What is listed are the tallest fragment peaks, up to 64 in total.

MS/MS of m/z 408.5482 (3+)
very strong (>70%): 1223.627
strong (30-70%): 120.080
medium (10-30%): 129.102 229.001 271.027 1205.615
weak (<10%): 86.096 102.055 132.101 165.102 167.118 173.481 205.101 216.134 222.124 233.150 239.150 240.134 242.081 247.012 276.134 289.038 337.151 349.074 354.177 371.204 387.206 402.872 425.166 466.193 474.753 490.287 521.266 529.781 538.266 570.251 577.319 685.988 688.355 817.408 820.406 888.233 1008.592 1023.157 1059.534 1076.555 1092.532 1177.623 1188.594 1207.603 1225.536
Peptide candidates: {"FQKNESKETL": "99%"}
Chemical formula: C53H86N14O19
Monoisotopic mass: 1222.6194 Da
Mass error: +2.8 ppm
Bond coverage: 7 of 9
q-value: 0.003
Protein: Solute carrier family 15 member 2 (SLC15A2, Q16348)
Protein positions: 4-13
Organism: Homo sapiens
Measured neutral mass: 1222.623 Da
Order not shown by the fragments: N4-E5, K7-E8
Fragment assignments: imm L/I = 86.096, imm E = 102.055, imm F = 120.080, y_1 = 132.101, y_2 = 233.150, b_2 = 276.134, QKN internal = 371.204, b_3-NH3 = 387.206, parent-NH3^3+ = 402.872, y_8^2+ = 474.753, y_4 = 490.287, y_9-H2O^2+ = 529.781, y_5 = 577.319, y_6-H2O = 688.355, y_7 = 820.406, y_9-NH3 = 1059.534, y_9 = 1076.555, b_9 = 1092.532, parent = 1223.627

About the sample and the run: This sample is of Homo sapiens origin. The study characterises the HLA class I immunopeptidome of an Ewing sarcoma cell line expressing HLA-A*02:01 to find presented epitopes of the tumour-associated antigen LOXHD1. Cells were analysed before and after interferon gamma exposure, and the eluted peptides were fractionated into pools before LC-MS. Sample conditions: run type: fraction series; strain: SK-N-MC expressing HLA-A*02:01; material: cells; health: Ewing sarcoma; treatment: untreated; extract: HLA class I peptides (bb7.2 immunoprecipitation); fraction: 1. Sample preparation did not include digestion with a protease. Instrument of acquisition: Orbitrap Fusion.